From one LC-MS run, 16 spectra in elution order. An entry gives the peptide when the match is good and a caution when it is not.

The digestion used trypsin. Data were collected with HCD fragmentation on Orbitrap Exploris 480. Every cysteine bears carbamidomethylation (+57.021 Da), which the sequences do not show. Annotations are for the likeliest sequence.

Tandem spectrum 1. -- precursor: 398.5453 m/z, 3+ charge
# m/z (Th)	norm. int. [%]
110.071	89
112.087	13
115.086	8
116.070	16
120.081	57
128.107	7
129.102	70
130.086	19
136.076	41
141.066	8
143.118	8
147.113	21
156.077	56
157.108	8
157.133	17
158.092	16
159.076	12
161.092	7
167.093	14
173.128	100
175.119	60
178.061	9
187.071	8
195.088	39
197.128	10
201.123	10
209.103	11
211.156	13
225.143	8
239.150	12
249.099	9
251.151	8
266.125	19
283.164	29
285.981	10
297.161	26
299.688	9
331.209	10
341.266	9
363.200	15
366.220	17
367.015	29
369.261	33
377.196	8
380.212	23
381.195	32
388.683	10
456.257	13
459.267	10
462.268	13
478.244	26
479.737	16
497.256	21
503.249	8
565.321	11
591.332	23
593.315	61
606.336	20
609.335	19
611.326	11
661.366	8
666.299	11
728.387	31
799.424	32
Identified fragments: y1 +R (175.119); y3 +MA (377.196); y4 +T (478.244); y5 +L (591.332); y6 +H (728.387); y7 +A (799.424); y9^2+ +GH (497.256); b2 +SI (201.123); y1-H2O (157.108); y1-NH3 (158.092); a2 (173.128); internal-GHA (266.125); Imm-H (110.071); Imm-R-NH3 (112.087)
Leading candidate: SIGHAHLTMAR [99%]
Calculated monoisotopic mass: 1192.6135 Da; Intensity explained: 33%; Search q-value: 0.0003; Order taken from the database: S1-I2, G3-H4, M9-A10

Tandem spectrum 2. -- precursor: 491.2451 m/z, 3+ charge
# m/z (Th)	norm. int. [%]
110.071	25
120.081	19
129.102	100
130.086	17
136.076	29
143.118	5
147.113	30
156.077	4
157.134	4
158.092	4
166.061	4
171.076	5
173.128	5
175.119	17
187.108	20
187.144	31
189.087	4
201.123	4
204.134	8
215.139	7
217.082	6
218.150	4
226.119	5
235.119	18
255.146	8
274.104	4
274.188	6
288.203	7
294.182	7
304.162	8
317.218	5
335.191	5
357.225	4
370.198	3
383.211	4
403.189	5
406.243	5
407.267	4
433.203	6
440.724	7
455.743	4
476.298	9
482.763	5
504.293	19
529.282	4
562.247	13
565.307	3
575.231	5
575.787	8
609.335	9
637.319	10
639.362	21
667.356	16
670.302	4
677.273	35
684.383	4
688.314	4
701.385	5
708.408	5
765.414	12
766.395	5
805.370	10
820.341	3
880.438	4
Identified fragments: y1 +R (175.119); y2 +E (304.162); y3 +E (433.203); y4 +E (562.247); y5 +D (677.273); y6 +K (805.370); y6^2+ (403.189); b3 +RLS (357.225); b4 +F (504.293); b5 +Y (667.356); b7^2+ +KD (455.743); y1-NH3 (158.092); a4 (476.298); a5 (639.362); Imm-F (120.081); Imm-Y (136.076)
Leading candidate: RLSFYKDEEER [99%]
Calculated monoisotopic mass: 1470.7103 Da; Intensity explained: 32%; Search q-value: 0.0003; Order taken from the database: R1-S3

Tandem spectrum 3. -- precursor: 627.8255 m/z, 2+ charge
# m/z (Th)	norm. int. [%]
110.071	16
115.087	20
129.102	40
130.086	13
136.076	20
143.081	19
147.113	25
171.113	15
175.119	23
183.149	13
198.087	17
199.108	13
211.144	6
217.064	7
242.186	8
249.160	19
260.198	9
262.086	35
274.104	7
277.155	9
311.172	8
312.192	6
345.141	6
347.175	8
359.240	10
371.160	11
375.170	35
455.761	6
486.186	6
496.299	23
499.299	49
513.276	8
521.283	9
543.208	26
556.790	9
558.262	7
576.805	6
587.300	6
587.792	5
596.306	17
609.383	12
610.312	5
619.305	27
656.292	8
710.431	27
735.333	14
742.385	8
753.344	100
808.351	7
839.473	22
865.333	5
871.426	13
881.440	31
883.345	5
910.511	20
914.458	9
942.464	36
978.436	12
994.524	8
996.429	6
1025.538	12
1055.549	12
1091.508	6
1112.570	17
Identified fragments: y1 +R (175.119); y3 +AL (359.240); y4 +H (496.299); y5 +I (609.383); y6 +T (710.431); y7 +E (839.473); y8 +A (910.511); y8^2+ (455.761); y9 +D (1025.538); y9^2+ (513.276); y10 +S (1112.570); y10^2+ (556.790); b2 +AA (143.081); b4 +SD (345.141); a2 (115.087); internal-ASD (274.104); Imm-H (110.071)
Leading candidate: AASDAETIHALR [99%]
Calculated monoisotopic mass: 1253.6364 Da; Intensity explained: 25%; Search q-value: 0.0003; Order taken from the database: A10-L11

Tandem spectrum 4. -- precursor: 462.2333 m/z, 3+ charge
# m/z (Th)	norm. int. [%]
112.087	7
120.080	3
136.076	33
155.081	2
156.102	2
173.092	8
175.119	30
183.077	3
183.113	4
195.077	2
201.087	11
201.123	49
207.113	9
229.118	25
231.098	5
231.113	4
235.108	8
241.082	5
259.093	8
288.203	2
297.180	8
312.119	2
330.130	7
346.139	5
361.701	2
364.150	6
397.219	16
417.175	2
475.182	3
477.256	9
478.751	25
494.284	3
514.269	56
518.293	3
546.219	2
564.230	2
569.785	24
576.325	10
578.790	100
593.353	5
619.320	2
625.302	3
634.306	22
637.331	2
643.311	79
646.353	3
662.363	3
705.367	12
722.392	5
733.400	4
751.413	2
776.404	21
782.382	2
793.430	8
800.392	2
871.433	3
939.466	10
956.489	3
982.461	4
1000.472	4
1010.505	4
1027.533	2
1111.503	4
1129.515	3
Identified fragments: y1 +R (175.119); y3 +YR (494.284); y4 +V (593.353); y4^2+ (297.180); y5 +E (722.392); y5^2+ (361.701); y6 +A (793.430); y6^2+ (397.219); y7 +Y (956.489); y7^2+ (478.751); y8 +A (1027.533); y8^2+ (514.269); y9^2+ +E (578.790); y10^2+ +E (643.311); b2 +VE (229.118); y3-NH3 (477.256); y4-NH3 (576.325); y5-NH3 (705.367); y6-NH3 (776.404); y7-NH3 (939.466); y8-NH3 (1010.505); y9-H2O^2+ (569.785); y10-H2O^2+ (634.306); a2 (201.123); internal-EA-CO (173.092); internal-EA-H2O (183.077); internal-EA (201.087); internal-AY-CO (207.113); internal-EE-CO (231.098); internal-AY (235.108); internal-EE-H2O (241.082); internal-EE (259.093); internal-EEA-H2O (312.119); internal-EEA (330.130); internal-EAY-H2O (346.139); internal-EAY (364.150); Imm-R-NH3 (112.087); Imm-Y (136.076)
Leading candidate: VEEAYAEVYRR [99%]
Calculated monoisotopic mass: 1383.6783 Da; Intensity explained: 90%; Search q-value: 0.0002; Order taken from the database: Y9-R10

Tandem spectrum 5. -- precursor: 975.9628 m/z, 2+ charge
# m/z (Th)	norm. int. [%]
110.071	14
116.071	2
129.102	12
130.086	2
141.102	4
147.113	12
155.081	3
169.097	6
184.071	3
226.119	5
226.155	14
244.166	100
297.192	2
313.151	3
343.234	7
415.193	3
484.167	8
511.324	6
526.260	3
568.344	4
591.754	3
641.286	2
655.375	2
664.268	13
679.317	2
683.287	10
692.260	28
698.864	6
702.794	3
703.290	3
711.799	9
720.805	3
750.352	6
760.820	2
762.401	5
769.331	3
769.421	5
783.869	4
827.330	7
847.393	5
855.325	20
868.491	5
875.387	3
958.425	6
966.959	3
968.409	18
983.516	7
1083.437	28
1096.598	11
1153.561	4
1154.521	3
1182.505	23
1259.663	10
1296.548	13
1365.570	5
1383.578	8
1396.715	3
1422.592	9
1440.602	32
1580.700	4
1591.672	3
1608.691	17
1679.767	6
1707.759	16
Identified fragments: y1 +K (147.113); y2 +P (244.166); y3 +V (343.234); y5 +PA (511.324); y6 +G (568.344); y7 +S (655.375); y8 +N (769.421); y9 +V (868.491); y10 +D (983.516); y11 +L (1096.598); y12 +Y (1259.663); y13 +H (1396.715); y13^2+ (698.864); b5 (484.167); b7 +AH (692.260); b8 +Y (855.325); b9 +L (968.409); b10 +D (1083.437); b11 +V (1182.505); b11^2+ (591.754); b12 +N (1296.548); b13 +S (1383.578); b14 +G (1440.602); b14^2+ (720.805); b15^2+ +P (769.331); b16 +A (1608.691); b17 +V (1707.759); y1-H2O (129.102); y1-NH3 (130.086); y2-H2O (226.155); b13-H2O (1365.570); b13-H2O^2+ (683.287); b14-H2O (1422.592); b14-H2O^2+ (711.799); b15-NH3^2+ (760.820); b16-NH3 (1591.672); a7 (664.268); a8 (827.330); a16 (1580.700); a17 (1679.767); precursor-H2O^2+ (966.959); internal-PA-CO (141.102); internal-GP (155.081); internal-PA (169.097); internal-GPA (226.119); internal-SGPA (313.151); Imm-H (110.071)
Leading candidate: [Gln->pyro-Glu]-QEEGGAHYLDVNSGPAVPK [99%]
Calculated monoisotopic mass: 1949.9119 Da; Intensity explained: 90%; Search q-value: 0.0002; Order taken from the database: Q1-G5

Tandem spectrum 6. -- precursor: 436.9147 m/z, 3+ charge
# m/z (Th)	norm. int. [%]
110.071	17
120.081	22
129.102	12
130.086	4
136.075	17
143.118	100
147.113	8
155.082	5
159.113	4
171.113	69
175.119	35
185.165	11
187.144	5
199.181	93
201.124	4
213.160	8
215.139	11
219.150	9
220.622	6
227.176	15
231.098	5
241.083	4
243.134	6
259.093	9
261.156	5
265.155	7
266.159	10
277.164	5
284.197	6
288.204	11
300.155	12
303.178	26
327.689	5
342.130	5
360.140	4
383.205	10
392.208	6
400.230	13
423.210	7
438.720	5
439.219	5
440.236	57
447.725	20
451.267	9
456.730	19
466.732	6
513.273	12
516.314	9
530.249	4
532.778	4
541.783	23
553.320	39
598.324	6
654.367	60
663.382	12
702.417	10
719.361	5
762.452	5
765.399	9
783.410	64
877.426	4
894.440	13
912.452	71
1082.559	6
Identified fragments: y1 +R (175.119); y2 +Q (303.178); y3 +H (440.236); y3^2+ (220.622); y4 +L (553.320); y4^2+ (277.164); y5 +T (654.367); y5^2+ (327.689); y6 +E (783.410); y6^2+ (392.208); y7 +E (912.452); y7^2+ (456.730); y8^2+ +L (513.273); y9 +G (1082.559); y9^2+ (541.783); y10^2+ +L (598.324); b2 +LL (227.176); b3 +G (284.197); y3-NH3 (423.210); y6-H2O (765.399); y6-H2O^2+ (383.205); y7-H2O (894.440); y7-H2O^2+ (447.725); y9-H2O^2+ (532.778); a2 (199.181); internal-LG-CO (143.118); internal-LG (171.113); internal-TL-CO (187.144); internal-TL (215.139); internal-ET (231.098); internal-EE-H2O (241.083); internal-LE (243.134); internal-EE (259.093); internal-GLE (300.155); internal-EET-H2O (342.130); internal-EET (360.140); Imm-H (110.071)
Leading candidate: LLGLEETLHQR [99%]
Calculated monoisotopic mass: 1307.7197 Da; Intensity explained: 80%; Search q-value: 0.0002; Order taken from the database: none

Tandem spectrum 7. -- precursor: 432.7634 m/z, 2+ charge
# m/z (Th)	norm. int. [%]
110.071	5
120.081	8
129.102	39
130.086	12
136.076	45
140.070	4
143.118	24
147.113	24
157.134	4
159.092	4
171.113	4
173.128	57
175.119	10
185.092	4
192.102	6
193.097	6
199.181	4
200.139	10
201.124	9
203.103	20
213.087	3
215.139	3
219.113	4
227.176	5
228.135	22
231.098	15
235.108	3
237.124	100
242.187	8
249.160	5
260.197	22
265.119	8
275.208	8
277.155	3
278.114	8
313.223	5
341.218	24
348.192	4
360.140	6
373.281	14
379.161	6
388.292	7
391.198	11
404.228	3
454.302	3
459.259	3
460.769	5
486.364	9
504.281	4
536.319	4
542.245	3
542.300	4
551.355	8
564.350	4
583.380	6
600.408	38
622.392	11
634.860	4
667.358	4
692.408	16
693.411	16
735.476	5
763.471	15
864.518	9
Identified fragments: y1 +K (147.113); y2 +L (260.197); y3 +L (373.281); y4 +L (486.364); y5 +N (600.408); y6 +Y (763.471); b2 +TY (265.119); b3 +N (379.161); y1-H2O (129.102); y1-NH3 (130.086); y2-H2O (242.187); y5-NH3 (583.380); a2 (237.124); precursor (864.518); internal-NLL (341.218); internal-YNL (391.198); internal-NLLL (454.302); internal-YNLL (504.281); Imm-Y (136.076)
Leading candidate: TYNLLLK [99%]
Calculated monoisotopic mass: 863.5117 Da; Intensity explained: 52%; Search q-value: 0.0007; Order taken from the database: none

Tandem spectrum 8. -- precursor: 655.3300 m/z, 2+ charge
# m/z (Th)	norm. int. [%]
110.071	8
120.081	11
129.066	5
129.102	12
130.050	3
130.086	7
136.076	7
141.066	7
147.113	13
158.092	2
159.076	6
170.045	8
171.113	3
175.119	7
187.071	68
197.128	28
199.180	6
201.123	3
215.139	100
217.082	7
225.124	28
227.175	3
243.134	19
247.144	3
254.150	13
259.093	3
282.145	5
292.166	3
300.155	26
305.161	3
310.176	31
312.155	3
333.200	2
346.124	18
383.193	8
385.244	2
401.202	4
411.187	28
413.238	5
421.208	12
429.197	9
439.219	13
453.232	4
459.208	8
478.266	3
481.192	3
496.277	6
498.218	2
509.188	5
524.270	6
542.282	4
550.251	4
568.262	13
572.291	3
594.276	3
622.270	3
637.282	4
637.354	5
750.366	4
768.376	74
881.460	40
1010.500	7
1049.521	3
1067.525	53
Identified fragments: y1 +K (147.113); y2 +Y (310.176); y3 +E (439.219); y4 +E (568.262); y6 +IS (768.376); y7 +I (881.460); y8 +E (1010.500); y9 +G (1067.525); b2 +EL (243.134); b3 +G (300.155); b4 +E (429.197); b5 +I (542.282); y1-H2O (129.102); y1-NH3 (130.086); y2-H2O (292.166); y3-H2O (421.208); y4-H2O (550.251); y5-H2O (637.282); y6-H2O (750.366); y9-H2O (1049.521); b2-H2O (225.124); b3-H2O (282.145); b4-H2O (411.187); b5-H2O (524.270); b6-H2O (637.354); a2 (215.139); a4 (401.202); internal-GE-CO (159.076); internal-LG (171.113); internal-GE (187.071); internal-II-CO (199.180); internal-IS (201.123); internal-SE (217.082); internal-II (227.175); internal-EE (259.093); internal-SEE (346.124); internal-LGEI (413.238); internal-ISEE (459.208); internal-SEEY (509.188); Imm-Y (136.076)
Leading candidate: ELGEIISEEYK [99%]
Calculated monoisotopic mass: 1308.6449 Da; Intensity explained: 83%; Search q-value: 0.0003; Order taken from the database: E1-L2, I6-S7

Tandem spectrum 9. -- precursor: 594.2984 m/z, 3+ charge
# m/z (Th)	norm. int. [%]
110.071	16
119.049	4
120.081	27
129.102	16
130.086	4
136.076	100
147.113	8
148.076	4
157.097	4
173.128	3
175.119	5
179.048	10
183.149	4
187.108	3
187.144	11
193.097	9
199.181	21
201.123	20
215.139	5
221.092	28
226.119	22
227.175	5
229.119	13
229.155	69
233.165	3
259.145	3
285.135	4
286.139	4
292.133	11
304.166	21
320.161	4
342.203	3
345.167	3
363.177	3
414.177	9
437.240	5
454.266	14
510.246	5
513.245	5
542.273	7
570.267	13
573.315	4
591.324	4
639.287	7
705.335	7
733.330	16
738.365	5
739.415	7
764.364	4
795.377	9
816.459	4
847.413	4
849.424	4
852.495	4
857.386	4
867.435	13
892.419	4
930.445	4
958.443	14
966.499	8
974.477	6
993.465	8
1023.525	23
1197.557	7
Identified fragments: y1 +K (147.113); y6 (764.364); y7 +Q (892.419); y8 +T (993.465); y10 +GF (1197.557); b2 +LI (227.175); b3 +D (342.203); y1-H2O (129.102); y1-NH3 (130.086); a2 (199.181); Imm-F (120.081)
Leading candidate: LIDLEGFTQEECAKK [90%]
Calculated monoisotopic mass: 1779.8713 Da; Intensity explained: 15%; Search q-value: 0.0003; Order taken from the database: L4-E5, G6-F7, E10-K14

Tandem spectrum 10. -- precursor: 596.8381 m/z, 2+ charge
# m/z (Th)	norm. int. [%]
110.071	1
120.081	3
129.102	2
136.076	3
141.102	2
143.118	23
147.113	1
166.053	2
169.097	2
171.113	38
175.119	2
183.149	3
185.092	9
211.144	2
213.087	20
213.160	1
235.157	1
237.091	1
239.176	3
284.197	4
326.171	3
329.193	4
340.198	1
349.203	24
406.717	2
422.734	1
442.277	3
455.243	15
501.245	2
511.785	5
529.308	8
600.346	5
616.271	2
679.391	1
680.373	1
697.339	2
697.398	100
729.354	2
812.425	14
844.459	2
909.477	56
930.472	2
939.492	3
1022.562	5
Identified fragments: y1 +R (175.119); y3 +GP (329.193); y4 +L (442.277); y5 +S (529.308); y6 +A (600.346); y7 +P (697.398); y7^2+ (349.203); y8 +D (812.425); y8^2+ (406.717); y9 +P (909.477); y9^2+ (455.243); y10 +L (1022.562); y10^2+ (511.785); b2 +AV (171.113); b3 +L (284.197); y7-H2O (679.391); y7-NH3 (680.373); y7-H2O^2+ (340.198); a2 (143.118); internal-PA-CO (141.102); internal-PA (169.097); internal-LP-CO (183.149); internal-PD-CO (185.092); internal-LP (211.144); internal-PD (213.087); internal-VL (213.160); internal-LPD (326.171)
Leading candidate: AVLPDPASLGPR [99%]
Calculated monoisotopic mass: 1191.6612 Da; Intensity explained: 91%; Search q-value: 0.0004; Order taken from the database: A1-V2, G10-P11

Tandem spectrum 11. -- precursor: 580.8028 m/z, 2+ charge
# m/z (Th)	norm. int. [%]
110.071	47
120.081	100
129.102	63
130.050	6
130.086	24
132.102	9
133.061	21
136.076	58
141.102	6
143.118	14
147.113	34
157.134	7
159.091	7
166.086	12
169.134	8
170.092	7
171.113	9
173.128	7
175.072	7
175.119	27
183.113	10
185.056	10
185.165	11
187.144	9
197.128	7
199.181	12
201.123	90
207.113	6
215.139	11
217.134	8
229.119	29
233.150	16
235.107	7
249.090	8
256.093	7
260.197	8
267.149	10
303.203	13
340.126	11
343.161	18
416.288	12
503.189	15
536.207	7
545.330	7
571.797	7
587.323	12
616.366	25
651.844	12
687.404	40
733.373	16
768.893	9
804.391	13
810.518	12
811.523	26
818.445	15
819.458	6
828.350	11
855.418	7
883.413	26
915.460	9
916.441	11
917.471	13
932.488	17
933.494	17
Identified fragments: y1 +K (147.113); y3 +GV (303.203); y4 +I (416.288); y5 +E (545.330); y6 +A (616.366); y7 +A (687.404); y8 +M (818.445); y9 +N (932.488); b2 +DL (229.119); b3 +N (343.161); y1-H2O (129.102); y1-NH3 (130.086); y9-NH3 (915.460); a2 (201.123); precursor-H2O^2+ (571.797); y9 isotope (933.494)
Leading candidate: DLNMAAEIGVK [99%]
Calculated monoisotopic mass: 1159.5907 Da; Intensity explained: 38%; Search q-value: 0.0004; Order taken from the database: D1-L2, G9-V10

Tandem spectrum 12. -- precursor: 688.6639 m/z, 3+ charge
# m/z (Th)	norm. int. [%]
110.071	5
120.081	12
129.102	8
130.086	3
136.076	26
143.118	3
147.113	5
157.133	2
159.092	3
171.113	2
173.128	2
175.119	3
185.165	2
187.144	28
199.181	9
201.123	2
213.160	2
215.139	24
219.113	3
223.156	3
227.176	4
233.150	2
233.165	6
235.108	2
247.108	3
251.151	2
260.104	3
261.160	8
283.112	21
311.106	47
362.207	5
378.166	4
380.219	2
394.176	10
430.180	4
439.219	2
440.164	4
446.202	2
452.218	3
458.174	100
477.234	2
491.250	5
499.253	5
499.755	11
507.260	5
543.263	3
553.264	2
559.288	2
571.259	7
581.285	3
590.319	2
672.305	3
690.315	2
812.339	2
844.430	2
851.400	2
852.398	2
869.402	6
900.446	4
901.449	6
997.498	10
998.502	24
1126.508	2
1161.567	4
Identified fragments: y1 +K (147.113); y7 (869.402); y14^2+ (812.339); b2 +II (227.176); y1-H2O (129.102); y1-NH3 (130.086); y4-NH3 (477.234); y6-NH3^2+ (378.166); y7-H2O (851.400); a2 (199.181); Imm-H (110.071); Imm-F (120.081); Imm-Y (136.076); y7-H2O isotope (852.398)
Leading candidate: IITIMADENGHPDYEAFK [60%]

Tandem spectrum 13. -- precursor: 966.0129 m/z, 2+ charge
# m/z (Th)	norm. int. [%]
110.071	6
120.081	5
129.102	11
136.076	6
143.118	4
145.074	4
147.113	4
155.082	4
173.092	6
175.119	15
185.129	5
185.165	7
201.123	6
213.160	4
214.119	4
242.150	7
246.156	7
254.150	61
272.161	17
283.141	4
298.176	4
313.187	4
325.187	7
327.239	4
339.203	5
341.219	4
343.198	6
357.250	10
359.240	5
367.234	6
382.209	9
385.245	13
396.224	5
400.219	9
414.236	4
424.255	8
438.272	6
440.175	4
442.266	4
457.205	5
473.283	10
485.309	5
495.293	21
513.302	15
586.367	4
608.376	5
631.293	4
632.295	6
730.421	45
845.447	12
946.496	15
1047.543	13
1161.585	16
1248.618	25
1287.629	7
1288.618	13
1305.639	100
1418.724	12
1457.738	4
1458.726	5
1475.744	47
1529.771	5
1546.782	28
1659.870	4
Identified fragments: y1 +R (175.119); y2 +A (246.156); y3 +L (359.240); y4 +N (473.283); y5 +I (586.367); y7 +GS (730.421); y8 +D (845.447); y9 +T (946.496); y10 +T (1047.543); y11 +N (1161.585); y12 +S (1248.618); y13 +G (1305.639); y14 +I (1418.724); y15 +G (1475.744); y16 +A (1546.782); y17 +I (1659.870); b2 +AT (173.092); b3 +V (272.161); b4 +I (385.245); b6 +AG (513.302); y13-H2O (1287.629); y13-NH3 (1288.618); y15-H2O (1457.738); b2-H2O (155.082); b3-H2O (254.150); b4-H2O (367.234); b5-H2O (438.272); b6-H2O (495.293); b7-H2O (608.376); a4 (357.250); a6 (485.309); internal-IA (185.129); internal-VI-CO (185.165); internal-TV (201.123); internal-VI (213.160); internal-IAG (242.150); internal-INL (341.219)
Leading candidate: ATVIAGIGSNTTDGSINLAR [99%]
Calculated monoisotopic mass: 1930.0120 Da; Intensity explained: 80%; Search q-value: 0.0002; Order taken from the database: A1-T2, G14-S15

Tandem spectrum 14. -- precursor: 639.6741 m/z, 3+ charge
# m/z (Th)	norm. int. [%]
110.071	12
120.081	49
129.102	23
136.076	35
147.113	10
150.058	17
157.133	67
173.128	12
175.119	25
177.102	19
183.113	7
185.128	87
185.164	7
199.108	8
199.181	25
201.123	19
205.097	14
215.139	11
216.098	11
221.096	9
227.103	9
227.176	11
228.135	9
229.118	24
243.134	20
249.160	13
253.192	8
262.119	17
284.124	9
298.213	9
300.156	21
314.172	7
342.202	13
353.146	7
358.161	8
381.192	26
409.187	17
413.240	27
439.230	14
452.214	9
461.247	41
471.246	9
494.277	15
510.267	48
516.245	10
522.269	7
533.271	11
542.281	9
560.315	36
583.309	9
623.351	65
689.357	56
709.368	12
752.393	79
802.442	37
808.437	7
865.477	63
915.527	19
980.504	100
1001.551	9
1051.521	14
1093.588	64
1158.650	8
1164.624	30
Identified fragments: y1 +R (175.119); y4 +GQT (461.247); y5 +V (560.315); y6 +E (689.357); y7 +I (802.442); y8 +L (915.527); y11 +GSV (1158.650); b2 +GF (205.097); b5 +TNI (533.271); b5-NH3 (516.245); a2 (177.102); internal-PEG (284.124); internal-IEV (342.202); internal-PEGSVL (583.309); Imm-F (120.081)
Leading candidate: GFTNIPEGSVLIEVGQTR [99%]
Calculated monoisotopic mass: 1916.0003 Da; Intensity explained: 24%; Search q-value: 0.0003; Order taken from the database: G1-F2, T3-I5, P6-E7, G8-V10, G15-T17

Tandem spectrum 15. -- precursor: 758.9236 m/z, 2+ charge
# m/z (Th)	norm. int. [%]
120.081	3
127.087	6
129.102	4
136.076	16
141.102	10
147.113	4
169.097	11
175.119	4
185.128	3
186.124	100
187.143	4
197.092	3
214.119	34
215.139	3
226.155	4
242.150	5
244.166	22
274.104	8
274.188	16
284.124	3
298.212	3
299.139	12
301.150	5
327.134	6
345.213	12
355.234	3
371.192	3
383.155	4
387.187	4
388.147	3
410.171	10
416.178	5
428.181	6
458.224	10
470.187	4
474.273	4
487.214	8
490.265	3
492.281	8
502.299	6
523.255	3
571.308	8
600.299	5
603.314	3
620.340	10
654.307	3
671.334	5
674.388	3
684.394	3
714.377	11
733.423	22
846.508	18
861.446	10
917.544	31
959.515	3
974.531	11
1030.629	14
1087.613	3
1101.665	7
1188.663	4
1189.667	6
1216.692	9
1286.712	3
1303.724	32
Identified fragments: y1 +K (147.113); y2 +P (244.166); y3 +T (345.213); y4 +F (492.281); y5 +Q (620.340); y6 +L (733.423); y7 +I (846.508); y8 +A (917.544); y9 +L (1030.629); y10 +A (1101.665); y11 +D (1216.692); y12 +S (1303.724); b2 +NV (214.119); b3 +S (301.150); b4 +D (416.178); b5 +A (487.214); b6 +L (600.299); b7 +A (671.334); y1-H2O (129.102); y2-H2O (226.155); y4-H2O (474.273); y5-NH3 (603.314); b2-NH3 (197.092); b3-NH3 (284.124); b5-NH3 (470.187); b7-NH3 (654.307); a2 (186.124); internal-AL (185.128); internal-LQ (242.150); internal-SDA (274.104); internal-LAI (298.212); internal-ILQ (355.234); internal-DALA (371.192); internal-SDAL (387.187); internal-LQFT (490.265); internal-ILQF (502.299); Imm-F (120.081)
Leading candidate: NVSDALAILQFTPK [99%]
Calculated monoisotopic mass: 1515.8297 Da; Intensity explained: 69%; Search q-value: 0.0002; Order taken from the database: N1-V2

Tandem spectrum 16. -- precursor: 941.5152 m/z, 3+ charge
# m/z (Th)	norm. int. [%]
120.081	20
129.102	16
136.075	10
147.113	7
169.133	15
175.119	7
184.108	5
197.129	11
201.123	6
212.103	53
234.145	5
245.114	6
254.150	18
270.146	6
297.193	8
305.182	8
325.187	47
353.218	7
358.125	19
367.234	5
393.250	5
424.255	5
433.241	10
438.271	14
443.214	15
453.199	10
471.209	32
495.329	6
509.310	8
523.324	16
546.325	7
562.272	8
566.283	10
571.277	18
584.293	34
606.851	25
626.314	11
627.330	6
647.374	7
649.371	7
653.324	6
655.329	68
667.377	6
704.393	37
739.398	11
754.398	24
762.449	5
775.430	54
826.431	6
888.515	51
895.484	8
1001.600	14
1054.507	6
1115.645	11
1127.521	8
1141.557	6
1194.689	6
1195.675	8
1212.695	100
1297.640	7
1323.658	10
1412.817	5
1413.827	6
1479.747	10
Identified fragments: y1 +K (147.113); y2 +S (234.145); y3 +A (305.182); y4 +Q (433.241); y5 +I (546.325); y6 +T (647.374); y7 +G (704.393); y8 +A (775.430); y9 +I (888.515); y10 +I (1001.600); y11 +N (1115.645); y12 +P (1212.695); y12^2+ (606.851); y14 +SI (1412.817); b3 +GVP (254.150); b4 +V (353.218); b6 +GL (523.324); b8 +GS (667.377); b10 +DI (895.484); b15 (1297.640); y12-H2O (1194.689); y12-NH3 (1195.675); b8-H2O (649.371); b17-H2O (1479.747); a2 (129.102); a6 (495.329); internal-VP-CO (169.133); internal-PN-CO (184.108); internal-VP (197.129); internal-IS (201.123); internal-PN (212.103); internal-IPN (325.187); internal-PVGL (367.234); internal-PVGLG (424.255); internal-IPNI (438.271); internal-PNIIA (509.310); y14 isotope (1413.827)
Leading candidate: GVPVGLGSDISGGNSLSIPNIIAGTIQASK [98%]
Calculated monoisotopic mass: 2821.5185 Da; Intensity explained: 63%; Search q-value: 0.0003; Order taken from the database: G1-P3, G5-L6, G7-S8, D9-I10, S11-S15, S17-I18